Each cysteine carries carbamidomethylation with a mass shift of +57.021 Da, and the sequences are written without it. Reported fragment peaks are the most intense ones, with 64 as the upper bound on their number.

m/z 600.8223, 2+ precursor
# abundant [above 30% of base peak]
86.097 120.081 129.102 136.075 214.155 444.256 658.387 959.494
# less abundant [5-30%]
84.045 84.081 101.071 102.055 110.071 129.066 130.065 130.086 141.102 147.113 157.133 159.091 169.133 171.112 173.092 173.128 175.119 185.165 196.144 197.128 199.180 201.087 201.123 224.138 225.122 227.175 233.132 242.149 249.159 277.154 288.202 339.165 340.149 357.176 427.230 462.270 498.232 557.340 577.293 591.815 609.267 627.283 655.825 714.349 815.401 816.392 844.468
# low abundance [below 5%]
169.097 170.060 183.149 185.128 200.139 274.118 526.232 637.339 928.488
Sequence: QIDWTIPTAR
Confidence in the match: near certain, 99%
Molecular formula: C54H85N15O16
Monoisotopic mass: 1199.6299 Da
Mass error: +0.1 ppm
Order taken from the database: Q1-I2, P7-A9
Peak annotations: [(84.045, "imm Q-NH3"), (86.097, "imm L/I"), (101.071, "a1"), (159.091, "imm W"), (173.092, "int. TA"), (175.119, "y1"), (214.155, "a2"), (224.138, "b2-H2O"), (225.122, "b2-NH3"), (242.149, "b2"), (339.165, "b3-H2O"), (340.149, "b3-NH3"), (357.176, "b3"), (427.230, "y4-NH3"), (444.256, "y4"), (526.232, "b4-NH3"), (557.340, "y5"), (591.815, "precursor-H2O 2+"), (627.283, "b5-NH3"), (658.387, "y6"), (844.468, "y7"), (959.494, "y8")]

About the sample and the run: Sample: Nasonia vitripennis. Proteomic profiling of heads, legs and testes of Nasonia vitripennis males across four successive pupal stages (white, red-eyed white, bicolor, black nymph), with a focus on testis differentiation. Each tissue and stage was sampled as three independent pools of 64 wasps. Digested with trypsin. The instrument used was Q Exactive HF.